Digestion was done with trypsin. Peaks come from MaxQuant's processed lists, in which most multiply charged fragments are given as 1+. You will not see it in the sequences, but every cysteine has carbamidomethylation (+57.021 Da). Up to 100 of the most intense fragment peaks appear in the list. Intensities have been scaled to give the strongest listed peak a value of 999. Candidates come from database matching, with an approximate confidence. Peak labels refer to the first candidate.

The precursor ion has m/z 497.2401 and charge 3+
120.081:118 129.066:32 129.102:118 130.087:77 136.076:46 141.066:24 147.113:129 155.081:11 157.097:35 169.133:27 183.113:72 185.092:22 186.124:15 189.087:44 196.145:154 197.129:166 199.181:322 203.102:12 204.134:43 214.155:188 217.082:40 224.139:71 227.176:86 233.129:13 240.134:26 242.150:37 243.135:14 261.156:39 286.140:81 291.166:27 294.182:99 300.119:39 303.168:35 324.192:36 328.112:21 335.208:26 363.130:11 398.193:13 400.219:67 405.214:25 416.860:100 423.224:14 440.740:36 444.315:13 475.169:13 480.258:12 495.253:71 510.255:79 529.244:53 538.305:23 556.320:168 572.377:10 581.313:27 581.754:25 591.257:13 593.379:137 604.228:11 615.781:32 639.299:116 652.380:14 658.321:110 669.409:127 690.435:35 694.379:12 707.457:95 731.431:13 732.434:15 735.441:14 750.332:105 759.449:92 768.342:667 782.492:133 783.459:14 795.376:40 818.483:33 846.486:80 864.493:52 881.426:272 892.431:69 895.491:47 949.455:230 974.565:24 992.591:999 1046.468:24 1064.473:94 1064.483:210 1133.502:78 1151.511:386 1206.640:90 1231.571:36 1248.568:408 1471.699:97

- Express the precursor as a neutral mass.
  The m/z less the proton mass (1.00728), all multiplied by 3, is 1488.698 Da.

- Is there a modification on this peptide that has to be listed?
  Yes (deamidation on N5).

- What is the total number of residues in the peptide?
  Its length is 14 residues.

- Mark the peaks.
  m/z 147.11: y1
m/z 204.13: y2
m/z 261.16: y3
m/z 495.25: y5
m/z 658.32: y6
m/z 795.38: y7
m/z 398.19: y7^2
m/z 892.43: y8
m/z 949.46: y9
m/z 1064.48: y10
m/z 1151.51: y11
m/z 1248.57: y12
m/z 416.86: y12^3
m/z 242.15: b2
m/z 129.10: y1-H2O
m/z 130.09: y1-NH3
m/z 186.12: y2-H2O
m/z 1046.47: y10-H2O
m/z 1133.50: y11-H2O
m/z 615.78: y12-H2O^2
m/z 224.14: b2-H2O
m/z 214.16: a2
m/z 300.12: int. PSN(+0.98)
m/z 591.26: int. PSN(+0.98)GPH
m/z 120.08: immonium F
m/z 136.08: immonium Y

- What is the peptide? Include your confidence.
  * QLPSN(+0.98)GPHYSFGGK (near certain)